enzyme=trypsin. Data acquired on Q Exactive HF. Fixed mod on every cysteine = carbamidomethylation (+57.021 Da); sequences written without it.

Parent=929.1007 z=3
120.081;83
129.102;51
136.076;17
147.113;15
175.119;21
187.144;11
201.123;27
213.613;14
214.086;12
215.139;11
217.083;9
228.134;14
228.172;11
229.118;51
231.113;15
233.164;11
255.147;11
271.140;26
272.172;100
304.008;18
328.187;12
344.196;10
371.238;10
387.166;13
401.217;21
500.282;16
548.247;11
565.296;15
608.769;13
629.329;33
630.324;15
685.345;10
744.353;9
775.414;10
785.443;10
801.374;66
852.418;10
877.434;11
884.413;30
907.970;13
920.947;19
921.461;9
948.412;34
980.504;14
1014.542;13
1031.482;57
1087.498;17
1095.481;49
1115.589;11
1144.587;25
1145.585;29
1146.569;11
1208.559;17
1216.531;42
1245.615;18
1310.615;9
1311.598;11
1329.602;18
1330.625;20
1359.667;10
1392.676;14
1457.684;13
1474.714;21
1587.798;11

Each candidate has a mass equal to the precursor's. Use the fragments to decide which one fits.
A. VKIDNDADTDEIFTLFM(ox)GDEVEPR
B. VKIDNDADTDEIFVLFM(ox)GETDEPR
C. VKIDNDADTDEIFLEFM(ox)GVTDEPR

VKIDNDADTDEIFTLFM(ox)GDEVEPR, listed as A. Matches (b and y ions) = 17 for A, 9 for B and 9 for C.

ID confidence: 0.99
Peak identities: 272.17 y(2) | 120.08 immonium F | 801.37 y(7) | 1031.48 y(9)-CH4SO | 229.12 int ID | 1095.48 y(9) | 1216.53 b(11) | 948.41 y(8) | 629.33 y(5) | 884.41 y(8)-CH4SO | 201.12 int ID-CO | 175.12 y(1) | 401.22 y(3) | 1245.62 y(11)-CH4SO | 1329.60 b(12) | 1208.56 y(10) | 1087.50 b(10) | 500.28 y(4) | 1392.68 y(12)-CH4SO | 608.77 b(11)++ | 228.17 b(2) | 1311.60 b(12)-H2O | 215.14 int TL | 255.15 y(2)-NH3 | 548.25 y(9)++ | 187.14 int TL-CO | 685.35 b(6) | 744.35 y(6) | 217.08 int DT